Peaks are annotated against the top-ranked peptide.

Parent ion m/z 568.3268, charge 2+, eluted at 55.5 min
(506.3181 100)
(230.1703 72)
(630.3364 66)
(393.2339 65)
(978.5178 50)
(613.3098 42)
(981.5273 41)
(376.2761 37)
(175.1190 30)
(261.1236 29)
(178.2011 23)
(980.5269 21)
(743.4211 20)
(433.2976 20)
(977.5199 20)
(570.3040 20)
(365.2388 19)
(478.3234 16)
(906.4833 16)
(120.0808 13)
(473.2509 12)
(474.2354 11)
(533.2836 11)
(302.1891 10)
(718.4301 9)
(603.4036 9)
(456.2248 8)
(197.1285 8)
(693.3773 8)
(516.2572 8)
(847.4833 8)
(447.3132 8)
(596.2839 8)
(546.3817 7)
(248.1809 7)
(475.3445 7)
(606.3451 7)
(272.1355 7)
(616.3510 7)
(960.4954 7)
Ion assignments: y1 +R = 175.1190; y4 +PFN = 533.2836; y5 +P = 630.3364; y6 +I = 743.4211; b1 +[+229.1629]-Y = 393.2339; b2 +I = 506.3181; y2-NH3 = 272.1355; y4-NH3 = 516.2572; y5-NH3 = 613.3098; a1 = 365.2388; a2 = 478.3234; int(PPFN) = 456.2248; immonium F = 120.0808; tag ion = 230.1703
Top hit: [+229.1629]-YIPPFNR
Confidence: 0.99
Monoisotopic mass: 1134.6389 Da; Error: +0.2 ppm; Cleavages seen: 4 of 6; Observed mass: 1134.639 Da

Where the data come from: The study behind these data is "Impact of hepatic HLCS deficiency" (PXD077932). Taxonomy: Mus musculus. The sample: run type: fraction series; material: liver; genotype: Hlcs floxed; time: 24 h fasted; tmt mix: eGFP-injected control and iCre-injected Hlcs liver knockout; fraction: 8. Protease for the digest: trypsin. MS instrument: Orbitrap Fusion Lumos | fragmentation: HCD.